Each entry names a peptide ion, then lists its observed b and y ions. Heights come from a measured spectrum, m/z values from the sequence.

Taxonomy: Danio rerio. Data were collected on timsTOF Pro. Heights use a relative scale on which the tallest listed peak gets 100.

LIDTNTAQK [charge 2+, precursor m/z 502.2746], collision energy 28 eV
346.208	100	y3
447.256	60	y4
658.341	64	b6
662.347	63	y6
729.378	82	b7
777.374	59	y7
890.458	15	y8

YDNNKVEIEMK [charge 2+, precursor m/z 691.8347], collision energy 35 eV
278.153	98	y2
279.098	39	b2
393.140	12	b3
407.196	49	y3
507.183	17	b4
520.280	54	y4
635.278	25	b5
649.323	60	y5
734.347	34	b6
748.391	100	y6
863.389	12	b7
876.486	8	y7
976.473	22	b8
990.529	30	y8
1104.572	10	y9
1105.516	20	b9
1219.599	5	y10
1236.557	6	b10

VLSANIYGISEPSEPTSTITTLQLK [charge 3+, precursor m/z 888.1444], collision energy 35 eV
260.197	31	y2
300.192	24	b3
371.229	14	b4
388.255	32	y3
485.272	34	b5
501.340	46	y4
553.327	12	y10++
598.356	37	b6
601.853	100	y11++
602.387	18	y5
666.374	50	y12++
703.435	66	y6
758.417	93	y14++
761.419	41	b7
816.519	20	y7
818.441	23	b8
822.938	26	y15++
866.454	25	y16++
917.567	22	y8
922.996	27	y17++
931.525	39	b9
951.507	21	y18++
1004.599	29	y9
1018.557	13	b10
1033.039	30	y19++
1105.646	5	y10
1147.599	34	b11
1202.699	13	y11
1225.637	6	y23++
1331.684	6	b13
1418.774	13	y13
1460.727	6	b14

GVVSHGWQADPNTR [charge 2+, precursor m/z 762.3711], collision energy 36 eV
276.167	33	y2
480.257	32	b5
487.262	100	y4
537.278	15	b6
602.289	46	y5
673.326	12	y6
801.385	15	y7
987.464	37	y8
1037.480	63	b10
1044.486	13	y9

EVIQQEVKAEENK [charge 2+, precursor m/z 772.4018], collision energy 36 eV
229.118	75	b2
261.156	66	y2
342.202	92	b3
390.198	98	y3
470.261	69	b4
519.241	61	y4
590.278	89	y5
598.320	72	b5
718.373	77	y6
727.362	74	b6
817.441	100	y7
826.430	18	b7
946.484	36	y8
1025.563	46	b9
1074.543	66	y9
1154.605	30	b10
1202.601	16	y10
1283.648	15	b11

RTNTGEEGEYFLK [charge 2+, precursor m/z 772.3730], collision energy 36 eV
260.197	64	y2
407.265	64	y3
530.268	64	b5
570.329	100	y4
659.311	46	b6
699.371	16	y5
756.393	16	y6
788.353	61	b7
845.375	15	b8
885.435	36	y7
974.417	52	b9
1137.481	36	b10
1284.549	62	b11
1397.633	67	b12

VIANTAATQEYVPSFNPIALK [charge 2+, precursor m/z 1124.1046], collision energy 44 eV
260.197	73	y2
284.197	41	b3
331.234	72	y3
398.240	47	b4
444.318	54	y4
499.287	54	b5
541.371	29	y5
570.325	19	b6
641.362	54	b7
655.414	62	y6
742.409	100	b8
802.482	14	y7
870.468	64	b9
986.567	94	y9
999.511	12	b10
1085.635	17	y10
1162.574	13	b11
1248.699	50	y11
1261.642	14	b12